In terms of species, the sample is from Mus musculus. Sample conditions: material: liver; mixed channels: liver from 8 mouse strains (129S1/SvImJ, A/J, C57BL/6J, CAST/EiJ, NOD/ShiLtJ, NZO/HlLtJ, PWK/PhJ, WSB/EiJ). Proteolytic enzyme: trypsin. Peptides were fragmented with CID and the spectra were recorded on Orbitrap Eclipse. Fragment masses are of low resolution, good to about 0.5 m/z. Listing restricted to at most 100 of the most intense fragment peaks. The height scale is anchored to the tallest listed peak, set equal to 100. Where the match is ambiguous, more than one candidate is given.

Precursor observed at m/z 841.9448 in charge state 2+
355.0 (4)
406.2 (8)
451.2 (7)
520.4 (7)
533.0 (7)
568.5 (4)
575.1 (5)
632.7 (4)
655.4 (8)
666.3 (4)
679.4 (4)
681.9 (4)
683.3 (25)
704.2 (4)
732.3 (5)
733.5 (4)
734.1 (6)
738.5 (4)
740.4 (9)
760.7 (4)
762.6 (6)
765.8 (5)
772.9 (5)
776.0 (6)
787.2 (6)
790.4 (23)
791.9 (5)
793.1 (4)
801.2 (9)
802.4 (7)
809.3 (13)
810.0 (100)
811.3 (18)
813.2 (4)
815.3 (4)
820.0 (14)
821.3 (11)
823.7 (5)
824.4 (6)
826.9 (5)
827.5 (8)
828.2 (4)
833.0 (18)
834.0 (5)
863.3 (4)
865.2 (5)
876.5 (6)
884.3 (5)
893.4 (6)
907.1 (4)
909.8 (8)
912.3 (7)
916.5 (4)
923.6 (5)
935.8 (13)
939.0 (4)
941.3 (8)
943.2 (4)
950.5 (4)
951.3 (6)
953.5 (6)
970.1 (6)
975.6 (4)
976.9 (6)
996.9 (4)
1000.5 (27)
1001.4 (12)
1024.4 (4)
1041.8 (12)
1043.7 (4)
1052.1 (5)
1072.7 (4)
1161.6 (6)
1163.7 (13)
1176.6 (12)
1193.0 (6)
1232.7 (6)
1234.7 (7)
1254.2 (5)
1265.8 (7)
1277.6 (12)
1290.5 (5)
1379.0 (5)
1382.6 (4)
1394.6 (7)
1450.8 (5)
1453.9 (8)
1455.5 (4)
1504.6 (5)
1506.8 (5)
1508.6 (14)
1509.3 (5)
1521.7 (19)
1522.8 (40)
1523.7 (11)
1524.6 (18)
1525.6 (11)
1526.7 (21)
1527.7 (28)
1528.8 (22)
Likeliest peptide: [+304.2071]-TNYPLPGEAFNR
ID confidence: 99%
Lower-ranked matches: none
Monoisotopic mass: 1681.8749 Da | Mass error: +0.1 ppm | Intensity explained: 20% | Cleavages seen: 6 of 11 | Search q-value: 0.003 | Peptide ends: one end was not made by the enzyme | Residues the ladder does not order: P4-L5, P6-E8, A9-N11
Explained peaks: b1 406.2, a3 655.4, b3-NH3 666.3, b3 683.3, y7 790.4, p-H2O++ 833.0, b5-NH3 876.5, b5 893.4, y9 1000.5, y9 iso1 1001.4, y10 1163.7, b8 1176.6, y11 1277.6, b11 1508.6